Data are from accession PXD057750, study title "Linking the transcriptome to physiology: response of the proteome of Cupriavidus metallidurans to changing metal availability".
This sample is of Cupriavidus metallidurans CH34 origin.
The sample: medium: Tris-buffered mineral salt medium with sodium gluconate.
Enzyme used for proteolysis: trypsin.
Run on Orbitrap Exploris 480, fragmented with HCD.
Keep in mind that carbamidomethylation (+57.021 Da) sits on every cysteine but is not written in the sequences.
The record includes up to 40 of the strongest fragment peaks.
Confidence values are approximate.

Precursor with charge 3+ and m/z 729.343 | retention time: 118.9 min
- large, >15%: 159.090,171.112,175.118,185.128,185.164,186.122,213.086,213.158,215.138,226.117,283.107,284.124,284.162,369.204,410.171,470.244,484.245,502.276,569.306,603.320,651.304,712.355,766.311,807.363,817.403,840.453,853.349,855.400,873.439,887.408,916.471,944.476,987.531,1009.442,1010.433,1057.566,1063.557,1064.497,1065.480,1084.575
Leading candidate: VIGM(ox)FGWQELGVSDGGMMQK
ID confidence: 90%
Other contenders: none in contention
Monoisotopic mass: 2185.0006 Da
Intensity explained: 22%
Species: Cupriavidus metallidurans
Observed mass: 2185.007 Da
Fragment ions:
159.090	immonium W
185.164	a(2)
213.158	b(2)
651.304	y(6)
766.311	y(7)
853.349	y(8)
1009.442	y(10)
1064.497	b(9)